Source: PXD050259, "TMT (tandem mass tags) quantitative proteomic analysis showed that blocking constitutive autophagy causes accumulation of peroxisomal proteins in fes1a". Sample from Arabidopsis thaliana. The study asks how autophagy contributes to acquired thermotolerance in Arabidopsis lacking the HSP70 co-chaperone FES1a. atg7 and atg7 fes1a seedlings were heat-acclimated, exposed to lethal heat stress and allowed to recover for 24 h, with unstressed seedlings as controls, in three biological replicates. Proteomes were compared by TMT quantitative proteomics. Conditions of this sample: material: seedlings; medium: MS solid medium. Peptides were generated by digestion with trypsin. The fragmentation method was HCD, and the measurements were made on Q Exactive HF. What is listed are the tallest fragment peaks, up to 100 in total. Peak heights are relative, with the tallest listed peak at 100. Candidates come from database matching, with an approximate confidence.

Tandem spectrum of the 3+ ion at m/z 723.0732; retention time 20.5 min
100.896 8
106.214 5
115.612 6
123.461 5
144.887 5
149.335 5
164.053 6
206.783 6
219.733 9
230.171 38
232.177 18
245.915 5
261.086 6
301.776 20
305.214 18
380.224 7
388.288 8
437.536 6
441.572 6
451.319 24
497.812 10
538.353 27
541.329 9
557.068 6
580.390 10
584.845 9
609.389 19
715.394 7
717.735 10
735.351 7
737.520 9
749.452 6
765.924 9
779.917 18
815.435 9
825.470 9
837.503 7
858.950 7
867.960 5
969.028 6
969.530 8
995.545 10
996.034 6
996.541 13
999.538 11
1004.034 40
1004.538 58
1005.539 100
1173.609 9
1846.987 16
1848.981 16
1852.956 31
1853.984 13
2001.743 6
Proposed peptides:
1. (+304.21)-K(+304.21)EQSSSSSEASK(+304.21): firm, 99%
Modifications: a TMTpro tag on the N-terminus, a TMTpro tag on K1 and a TMTpro tag on K12
Calculated mass: 2166.1950 Da
Mass error: +1.3 ppm
Observed mass: 2166.198 Da
Stretches of unproven order: E2-Q3
Ion assignments: y2 538.35 | y1 451.32 | y3 609.39 | b9^2 779.92 | cleaved tag 305.21 | y7 999.54 | b3^2 497.81 | b1 737.52 | y9 1173.61 | y5 825.47 | b10^2 815.44 | b4^2 541.33 | b5^2 584.85 | b8^2 715.39 | b11^2 858.95